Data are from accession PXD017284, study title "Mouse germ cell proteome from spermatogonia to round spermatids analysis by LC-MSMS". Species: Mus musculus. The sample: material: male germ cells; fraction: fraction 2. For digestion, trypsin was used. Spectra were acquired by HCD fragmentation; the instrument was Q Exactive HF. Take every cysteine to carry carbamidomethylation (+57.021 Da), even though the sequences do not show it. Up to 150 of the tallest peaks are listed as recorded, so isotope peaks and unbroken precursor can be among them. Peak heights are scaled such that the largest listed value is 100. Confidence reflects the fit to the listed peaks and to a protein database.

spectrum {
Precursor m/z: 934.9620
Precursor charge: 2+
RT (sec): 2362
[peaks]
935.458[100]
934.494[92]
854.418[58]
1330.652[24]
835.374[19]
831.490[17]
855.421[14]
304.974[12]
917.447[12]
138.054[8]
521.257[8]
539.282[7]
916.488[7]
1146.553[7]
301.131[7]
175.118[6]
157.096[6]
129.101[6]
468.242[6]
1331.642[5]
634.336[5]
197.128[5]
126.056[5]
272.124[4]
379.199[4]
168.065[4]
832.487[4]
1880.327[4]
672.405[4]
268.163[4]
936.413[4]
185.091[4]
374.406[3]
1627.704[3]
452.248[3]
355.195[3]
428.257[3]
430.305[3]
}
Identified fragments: 835.374 = y9; 1146.553 = y12; 1330.652 = y14; 185.091 = b2; 272.124 = b3; 468.242 = b5; 539.282 = b6; 129.101 = y1-H2O; 157.096 = a2; 268.163 = int(PVA); 355.195 = int(SPVA); 452.248 = int(PSPVA)
Shortlist: {"SPSPVAPSPLTPTSSSGDGK": 0.90}
Modifications: none
Calculated monoisotopic mass: 1867.9163 Da
Precursor error: -3.7 ppm
Explained intensity: 19%
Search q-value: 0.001
Source protein: RAB6-interacting golgin (Gorab, Q8BRM2)
Neutral mass: 1867.909 Da
Order taken from the database: S1-P2, P4-V5, P7-S8, P9-T11, P12-K20